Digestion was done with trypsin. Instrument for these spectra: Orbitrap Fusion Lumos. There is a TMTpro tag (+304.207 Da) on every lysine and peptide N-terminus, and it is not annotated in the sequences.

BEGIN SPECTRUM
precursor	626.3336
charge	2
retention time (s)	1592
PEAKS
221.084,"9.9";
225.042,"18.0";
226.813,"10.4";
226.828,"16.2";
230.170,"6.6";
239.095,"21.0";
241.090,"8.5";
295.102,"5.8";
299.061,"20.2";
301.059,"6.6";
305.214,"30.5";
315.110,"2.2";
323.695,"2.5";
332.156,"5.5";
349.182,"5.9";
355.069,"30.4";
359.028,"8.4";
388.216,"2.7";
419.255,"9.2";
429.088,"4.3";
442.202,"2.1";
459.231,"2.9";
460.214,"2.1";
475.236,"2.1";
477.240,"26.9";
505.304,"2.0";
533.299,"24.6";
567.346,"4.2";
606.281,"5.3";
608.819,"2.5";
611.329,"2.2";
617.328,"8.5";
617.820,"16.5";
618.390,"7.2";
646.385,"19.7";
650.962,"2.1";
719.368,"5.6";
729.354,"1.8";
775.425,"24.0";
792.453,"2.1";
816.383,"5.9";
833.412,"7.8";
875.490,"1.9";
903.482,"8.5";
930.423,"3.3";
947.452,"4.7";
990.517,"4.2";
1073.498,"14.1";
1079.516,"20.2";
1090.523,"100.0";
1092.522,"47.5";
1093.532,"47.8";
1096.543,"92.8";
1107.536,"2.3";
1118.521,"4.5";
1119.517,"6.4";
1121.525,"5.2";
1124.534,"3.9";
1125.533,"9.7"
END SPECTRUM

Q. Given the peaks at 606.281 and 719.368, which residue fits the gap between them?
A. Here the gap is 113.087, a match for leucine or isoleucine (L/I) with its residue mass of 113.084.

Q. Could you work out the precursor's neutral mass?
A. It is 1250.653 Da, since (m/z − 1.00728) × 2 gives that value.

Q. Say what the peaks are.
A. 349.18 y3 +SSR, 477.24 y4 +Q, 606.28 y5 +E, 719.37 y6 +I, 833.41 y7 +N, 419.26 b1 +N, 533.30 b2 +N, 646.39 b3 +I, 775.43 b4 +E, 903.48 b5 +Q, 990.52 b6 +S, 332.16 y3-NH3, 459.23 y4-H2O, 460.21 y4-NH3, 816.38 y7-NH3, 505.30 a2, 618.39 a3, 875.49 a5, 617.33 prec-H2O++, 617.82 prec-NH3++, 305.21 tag ion

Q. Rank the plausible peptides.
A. {"NNIEQSSR": "99%"}

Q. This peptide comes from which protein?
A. Uncharacterized protein (Bd2871, Q6MJB0), residues 196 to 203.

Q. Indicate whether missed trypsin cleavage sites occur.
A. Count: 0.

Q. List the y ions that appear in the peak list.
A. y3, y4, y5, y6 and y7.

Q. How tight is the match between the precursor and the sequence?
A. Taking 626.3343 as the calculated m/z, the error equals -1.1 ppm.